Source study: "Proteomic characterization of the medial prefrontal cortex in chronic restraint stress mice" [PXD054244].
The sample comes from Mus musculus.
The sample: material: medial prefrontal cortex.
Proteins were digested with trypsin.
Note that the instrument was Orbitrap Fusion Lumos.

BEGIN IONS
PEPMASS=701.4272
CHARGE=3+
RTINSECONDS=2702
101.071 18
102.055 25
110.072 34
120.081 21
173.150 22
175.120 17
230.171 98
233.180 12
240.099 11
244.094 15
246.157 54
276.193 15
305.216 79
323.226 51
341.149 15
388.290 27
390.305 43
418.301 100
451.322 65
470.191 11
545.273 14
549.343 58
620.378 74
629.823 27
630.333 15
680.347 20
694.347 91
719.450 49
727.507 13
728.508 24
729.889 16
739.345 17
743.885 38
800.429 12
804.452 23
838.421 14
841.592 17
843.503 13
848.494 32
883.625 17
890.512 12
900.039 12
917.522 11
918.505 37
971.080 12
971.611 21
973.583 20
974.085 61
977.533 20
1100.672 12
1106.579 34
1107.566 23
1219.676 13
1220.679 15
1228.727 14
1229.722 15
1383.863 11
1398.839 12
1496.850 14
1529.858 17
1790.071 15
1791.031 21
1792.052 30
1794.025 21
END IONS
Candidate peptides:
1. (tmtpro)-LMAVEEELK(tmtpro)K(tmtpro) - 90%
PTMs: a TMTpro tag on the N-terminus, a TMTpro tag on K9 and a TMTpro tag on K10 | Theoretical neutral mass: 2101.2638 Da | Cleavages seen: 9 of 9 | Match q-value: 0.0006 | Protein match: RAS protein activator like 2 (Rasal2, E9PW37) | Precursor neutral mass: 2101.260 Da
Identified fragments:
* 102.055 = imm(E)
* 305.216 = whole tag
* 390.305 = a1
* 418.301 = b1
* 451.322 = y1
* 549.343 = b2
* 620.378 = b3
* 719.450 = b4
* 848.494 = b5
* 883.625 = y2
* 977.533 = b6
* 1106.579 = b7
* 1219.676 = b8
* 1220.679 = b8 isotope